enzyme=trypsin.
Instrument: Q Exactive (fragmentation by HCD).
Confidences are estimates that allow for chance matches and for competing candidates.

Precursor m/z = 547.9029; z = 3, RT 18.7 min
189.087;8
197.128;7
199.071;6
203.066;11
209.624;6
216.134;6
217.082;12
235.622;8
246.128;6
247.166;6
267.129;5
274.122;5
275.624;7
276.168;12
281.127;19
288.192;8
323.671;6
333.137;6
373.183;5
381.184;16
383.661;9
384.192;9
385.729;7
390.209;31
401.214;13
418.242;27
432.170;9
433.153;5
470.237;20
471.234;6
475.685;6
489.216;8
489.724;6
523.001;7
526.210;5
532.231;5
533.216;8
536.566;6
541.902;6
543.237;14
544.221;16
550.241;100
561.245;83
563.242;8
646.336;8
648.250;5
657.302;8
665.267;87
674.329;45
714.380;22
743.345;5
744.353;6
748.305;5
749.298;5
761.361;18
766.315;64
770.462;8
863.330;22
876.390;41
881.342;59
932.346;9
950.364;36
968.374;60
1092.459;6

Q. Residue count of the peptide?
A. 14 residues in total.

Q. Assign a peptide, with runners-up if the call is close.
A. KGSQC(cam)LSDTDC(cam)NTR
Conf.: 99%

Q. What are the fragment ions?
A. 276.168 (y2) | 390.209 (y3) | 550.241 (y4) | 275.624 (y4²⁺) | 665.267 (y5) | 333.137 (y5²⁺) | 766.315 (y6) | 383.661 (y6²⁺) | 881.342 (y7) | 968.374 (y8) | 401.214 (b4) | 561.245 (b5) | 281.127 (b5²⁺) | 674.329 (b6) | 761.361 (b7) | 381.184 (b7²⁺) | 876.390 (b8) | 489.216 (b9²⁺) | 1092.459 (b10) | 373.183 (y3-NH3) | 532.231 (y4-H2O) | 533.216 (y4-NH3) | 748.305 (y6-H2O) | 863.330 (y7-H2O) | 432.170 (y7-H2O²⁺) | 950.364 (y8-H2O) | 475.685 (y8-H2O²⁺) | 384.192 (b4-NH3) | 543.237 (b5-H2O) | 544.221 (b5-NH3) | 657.302 (b6-NH3) | 743.345 (b7-H2O) | 646.336 (a6) | 541.902 (prec-H2O³⁺) | 189.087 (internal DT-CO) | 199.071 (internal DT-H2O) | 203.066 (internal SD) | 217.082 (internal DT) | 246.128 (internal C(cam)L-CO) | 274.122 (internal C(cam)L) | 433.153 (internal GSQC(cam))